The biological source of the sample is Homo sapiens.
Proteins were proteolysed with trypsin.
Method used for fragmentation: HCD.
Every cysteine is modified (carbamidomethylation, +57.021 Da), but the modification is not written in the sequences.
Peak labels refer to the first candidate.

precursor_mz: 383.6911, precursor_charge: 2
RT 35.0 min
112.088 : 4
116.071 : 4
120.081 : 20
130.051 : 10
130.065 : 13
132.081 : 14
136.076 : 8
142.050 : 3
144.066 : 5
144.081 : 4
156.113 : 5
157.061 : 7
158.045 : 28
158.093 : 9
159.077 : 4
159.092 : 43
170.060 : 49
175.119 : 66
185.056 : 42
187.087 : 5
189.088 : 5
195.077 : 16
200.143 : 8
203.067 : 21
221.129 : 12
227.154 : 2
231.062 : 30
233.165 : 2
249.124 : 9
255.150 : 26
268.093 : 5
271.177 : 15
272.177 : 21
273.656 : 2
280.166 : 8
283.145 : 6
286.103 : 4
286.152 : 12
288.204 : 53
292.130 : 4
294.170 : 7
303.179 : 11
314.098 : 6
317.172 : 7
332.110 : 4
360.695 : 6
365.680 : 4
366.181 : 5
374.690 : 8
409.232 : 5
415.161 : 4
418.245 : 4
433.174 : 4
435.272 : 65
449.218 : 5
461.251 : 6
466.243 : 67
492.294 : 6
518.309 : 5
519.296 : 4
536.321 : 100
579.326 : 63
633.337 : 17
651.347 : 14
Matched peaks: 175.119 = y1 +R, 288.204 = y2 +L, 435.272 = y3 +F, 536.321 = y4 +T, 651.347 = y5 +D, 231.062 = b2 +N(deam)D, 332.110 = b3 +T, 158.093 = y1-NH3, 271.177 = y2-NH3, 418.245 = y3-NH3, 518.309 = y4-H2O, 519.296 = y4-NH3, 633.337 = y5-H2O, 317.172 = y5-H2O++, 314.098 = b3-H2O, 203.067 = a2, 374.690 = prec-H2O++, 221.129 = int(TF-CO), 249.124 = int(TF), 112.088 = R-NH3 immonium, 120.081 = F immonium
Sequence: N(deam)DTFLR (confident, 99%)
Modified residues: deamidation on N1
Chemical formula: C33H51N9O12
Calculated mass: 765.3657 Da
Mass error: +2.5 ppm
Bond coverage: 5 of 5
Protein match: Uroporphyrinogen decarboxylase (UROD, P06132)
Protein positions: 16-21
Measured neutral mass: 765.368 Da